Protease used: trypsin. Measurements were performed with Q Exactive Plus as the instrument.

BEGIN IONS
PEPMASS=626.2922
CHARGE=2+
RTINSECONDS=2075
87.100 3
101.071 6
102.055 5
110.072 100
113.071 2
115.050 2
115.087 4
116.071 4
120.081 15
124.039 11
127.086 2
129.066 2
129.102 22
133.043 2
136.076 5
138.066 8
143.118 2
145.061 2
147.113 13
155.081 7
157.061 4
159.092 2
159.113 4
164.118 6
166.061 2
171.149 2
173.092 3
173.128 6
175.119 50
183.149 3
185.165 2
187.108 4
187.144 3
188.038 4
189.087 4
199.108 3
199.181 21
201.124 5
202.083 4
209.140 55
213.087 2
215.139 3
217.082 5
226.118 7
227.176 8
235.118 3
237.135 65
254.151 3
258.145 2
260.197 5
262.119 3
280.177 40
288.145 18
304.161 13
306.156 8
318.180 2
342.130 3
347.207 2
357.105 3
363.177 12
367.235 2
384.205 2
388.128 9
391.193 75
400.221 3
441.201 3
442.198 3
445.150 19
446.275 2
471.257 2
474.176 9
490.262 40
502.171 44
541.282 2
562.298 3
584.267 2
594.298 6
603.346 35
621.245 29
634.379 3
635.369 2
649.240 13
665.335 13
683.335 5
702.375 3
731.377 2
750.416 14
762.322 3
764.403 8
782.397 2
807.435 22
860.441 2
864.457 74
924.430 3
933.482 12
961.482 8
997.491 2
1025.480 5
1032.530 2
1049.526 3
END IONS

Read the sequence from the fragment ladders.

The neutral mass of the precursor (m/z 626.2922, 2+) is 1250.570 Da.

Reading the y ions from the C-terminus, with water plus a proton (19.018) as the start:
y1 175.119: +156.101 = R
y2 304.161: +129.042 = E
y3 391.193: +87.032 = S
y4 490.262: +99.069 = V
y5 603.346: +113.084 = L/I
y6 750.416: +147.070 = F
y7 807.435: +57.019 = G
y8 864.457: +57.022 = G
End of the y ladder to MH+: 387.12 = residues not identified by this step

With a proton (1.007) as the starting point, the b ladder from the N-terminus reads:
b2 237.135: +236.128 = a gap (could be H + V, in either order)
b3 388.128: +150.993 = C(+47.98)
b4 445.150: +57.022 = G
b5 502.171: +57.021 = G
b6 649.240: +147.069 = F
b7 762.322: +113.082 = L/I

That gives [236.128]C[+47.9847]GGFLVSER; these steps do not settle the rest. Mass does not tell L from I, so L stands for either.

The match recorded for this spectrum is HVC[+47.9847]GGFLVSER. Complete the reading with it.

236.128: HV, 236.127 by calculation
The whole peptide comes to 1250.571 Da, against 1250.570 measured.

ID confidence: high, 90%
Explained peaks:
102.055: Imm-E
110.072: Imm-H
115.050: internal GG
120.081: Imm-F
159.113: internal VS-CO
175.119: y(1)+
187.108: internal VS
189.087: internal SE-CO
209.140: a(2)+
217.082: internal SE
237.135: b(2)+
262.119: internal GGF
304.161: y(2)+
318.180: internal GFL
388.128: b(3)+
391.193: y(3)+
445.150: b(4)+
474.176: a(5)+
490.262: y(4)+
502.171: b(5)+
603.346: y(5)+
621.245: a(6)+
649.240: b(6)+
750.416: y(6)+
762.322: b(7)+
807.435: y(7)+
864.457: y(8)+